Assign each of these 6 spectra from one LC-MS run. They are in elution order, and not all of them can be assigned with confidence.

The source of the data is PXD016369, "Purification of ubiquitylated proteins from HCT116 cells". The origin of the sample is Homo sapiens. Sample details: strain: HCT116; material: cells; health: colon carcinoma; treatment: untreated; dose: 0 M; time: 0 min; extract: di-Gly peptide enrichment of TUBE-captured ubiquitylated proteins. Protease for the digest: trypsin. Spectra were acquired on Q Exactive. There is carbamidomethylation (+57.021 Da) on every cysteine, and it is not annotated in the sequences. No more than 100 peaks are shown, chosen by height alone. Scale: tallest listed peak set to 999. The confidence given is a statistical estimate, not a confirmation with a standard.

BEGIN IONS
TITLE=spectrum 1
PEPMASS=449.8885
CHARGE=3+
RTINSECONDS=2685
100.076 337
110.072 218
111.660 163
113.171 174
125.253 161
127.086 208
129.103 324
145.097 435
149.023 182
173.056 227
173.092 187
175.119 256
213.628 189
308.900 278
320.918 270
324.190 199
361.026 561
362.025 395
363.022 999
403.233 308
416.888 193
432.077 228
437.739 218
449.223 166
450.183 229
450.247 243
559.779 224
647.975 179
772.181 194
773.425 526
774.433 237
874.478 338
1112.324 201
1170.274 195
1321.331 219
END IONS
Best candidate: ATGDETGAK(gg)VER (confidence 99%)
Modifications: a diglycine remnant of ubiquitin on K9; Formula: C53H90N18O23; Precursor error: +0.8 ppm; Matched intensity: 28%; Source protein: Small ribosomal subunit protein eS1 (RPS3A, P61247); Observed mass: 1346.644 Da
Fragment matches:
- a2, 145.097
- b2, 173.092
- y1, 175.119
- y3, 403.233
- y7^2, 437.739
- y9^2, 559.779
- y6, 773.425
- y6+i, 774.433
- y7, 874.478

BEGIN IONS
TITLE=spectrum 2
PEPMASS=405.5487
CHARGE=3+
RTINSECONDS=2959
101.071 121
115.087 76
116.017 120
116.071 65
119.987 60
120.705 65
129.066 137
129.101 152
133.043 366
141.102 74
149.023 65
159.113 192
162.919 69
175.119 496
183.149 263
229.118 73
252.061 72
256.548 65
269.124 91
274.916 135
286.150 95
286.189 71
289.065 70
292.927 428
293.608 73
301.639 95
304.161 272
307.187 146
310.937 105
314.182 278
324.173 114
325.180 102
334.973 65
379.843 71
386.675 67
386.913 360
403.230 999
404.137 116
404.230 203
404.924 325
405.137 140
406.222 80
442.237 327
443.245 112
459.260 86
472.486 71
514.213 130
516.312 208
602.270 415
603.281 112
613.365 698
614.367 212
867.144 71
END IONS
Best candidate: K(gg)AQCPIVER (confidence 99%)
Modifications: a diglycine remnant of ubiquitin on K1; Formula: C50H87N17O16S; Precursor error: +0.4 ppm; Matched intensity: 55%; Source protein: Small ribosomal subunit protein uS7 (RPS5, P46782); Observed mass: 1213.624 Da
Fragment matches:
- Imm-Q, 101.071
- Imm-C(cam), 133.043
- y1, 175.119
- int VE, 229.118
- y2-18, 286.150
- a2, 286.189
- b4^2, 301.639
- y2, 304.161
- y5^2, 307.187
- b2, 314.182
- y3, 403.230
- y3+i, 404.230
- b3, 442.237
- b3+i, 443.245
- y4, 516.312
- b4, 602.270
- y5, 613.365
- y5+i, 614.367

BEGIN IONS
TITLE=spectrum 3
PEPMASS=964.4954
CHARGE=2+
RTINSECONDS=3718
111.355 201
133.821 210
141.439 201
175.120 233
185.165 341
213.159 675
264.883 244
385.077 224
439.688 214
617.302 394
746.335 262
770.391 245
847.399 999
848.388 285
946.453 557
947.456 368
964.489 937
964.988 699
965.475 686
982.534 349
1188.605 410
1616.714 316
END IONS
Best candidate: VLVNDAQK(gg)VTEGQQER (confidence 90%)
Modifications: a diglycine remnant of ubiquitin on K8; Formula: C79H134N26O30; Precursor error: +0.2 ppm; Matched intensity: 51%; Source protein: Transcription intermediary factor 1-beta (TRIM28, Q13263); Observed mass: 1926.976 Da
Fragment matches:
- y1, 175.120
- a2, 185.165
- b2, 213.159
- y5, 617.302
- y6, 746.335
- y7, 847.399
- y8, 946.453
- y8+i, 947.456
- b8, 982.534
- y9, 1188.605

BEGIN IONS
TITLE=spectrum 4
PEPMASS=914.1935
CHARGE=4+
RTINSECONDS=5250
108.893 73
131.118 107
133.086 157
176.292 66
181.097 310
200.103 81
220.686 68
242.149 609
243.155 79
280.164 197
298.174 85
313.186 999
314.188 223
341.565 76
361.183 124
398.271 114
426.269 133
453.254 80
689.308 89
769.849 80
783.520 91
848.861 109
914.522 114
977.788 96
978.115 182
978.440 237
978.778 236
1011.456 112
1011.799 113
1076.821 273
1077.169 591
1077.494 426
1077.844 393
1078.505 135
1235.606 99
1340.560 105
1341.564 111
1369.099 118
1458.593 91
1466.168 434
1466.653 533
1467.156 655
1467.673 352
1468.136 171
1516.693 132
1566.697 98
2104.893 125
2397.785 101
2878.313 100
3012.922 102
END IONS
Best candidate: IQALPTVPVTEEHVGSGLECPVCK(gg)DDYALGER (confidence 60%)
Observed mass: 3652.745 Da
Fragment matches:
- y3^2, 181.097
- int QA, 200.103
- b2, 242.149
- b2+i, 243.155
- int PTV-18, 280.164
- int PTV, 298.174
- b3, 313.186
- b3+i, 314.188
- y3, 361.183
- b4, 426.269
- y13^2, 848.861
- y25^3, 977.788
- y25^3+i, 978.115
- y28^3, 1076.821
- y25^2, 1466.168

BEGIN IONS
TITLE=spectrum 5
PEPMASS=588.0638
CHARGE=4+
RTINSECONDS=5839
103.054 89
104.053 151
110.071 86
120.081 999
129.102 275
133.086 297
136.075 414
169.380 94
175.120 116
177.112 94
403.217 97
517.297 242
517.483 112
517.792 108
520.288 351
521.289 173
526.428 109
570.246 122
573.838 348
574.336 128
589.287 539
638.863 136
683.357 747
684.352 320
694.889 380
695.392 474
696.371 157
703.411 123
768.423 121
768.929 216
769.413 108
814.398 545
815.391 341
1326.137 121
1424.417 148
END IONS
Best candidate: HKNNKVNVVLQNFMYTMLR (confidence 90%)
Modifications: none; Formula: C104H169N31O27S2; Precursor error: +0.7 ppm; Matched intensity: 62%; Source protein: Protein SDA1 homolog (SDAD1, Q9NVU7); Observed mass: 2348.226 Da
Fragment matches:
- Imm-M, 104.053
- Imm-H, 110.071
- Imm-F, 120.081
- Imm-Y, 136.075
- y1, 175.120
- b9^2, 517.297
- y4, 520.288
- y4+i, 521.289
- b10^2, 573.838
- b10^2+i, 574.336
- y5, 683.357
- b12^2, 694.889
- b12^2+i, 695.392
- b13^2, 768.423
- b13^2+i, 768.929
- y6, 814.398

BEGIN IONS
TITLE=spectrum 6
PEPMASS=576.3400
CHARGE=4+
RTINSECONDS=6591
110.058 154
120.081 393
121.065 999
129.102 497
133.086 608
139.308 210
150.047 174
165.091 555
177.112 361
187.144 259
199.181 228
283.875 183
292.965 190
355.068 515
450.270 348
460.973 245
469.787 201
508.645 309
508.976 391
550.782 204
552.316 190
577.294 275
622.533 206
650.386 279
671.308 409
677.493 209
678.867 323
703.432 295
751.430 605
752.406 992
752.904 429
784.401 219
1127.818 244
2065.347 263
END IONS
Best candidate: GDNRLDLLKLKSVVTSIFGVK (confidence 90%)
Modifications: none; Formula: C104H180N28O30; Precursor error: -4.8 ppm; Matched intensity: 25%; Source protein: Isoleucine--tRNA ligase, cytoplasmic (IARS1, P41252); Observed mass: 2301.331 Da
Fragment matches:
- Imm-F, 120.081
- y1-18, 129.102
- y4, 450.270
- y6, 650.386
- b6, 671.308
- y13^2, 703.432
- y7, 751.430
- b7, 784.401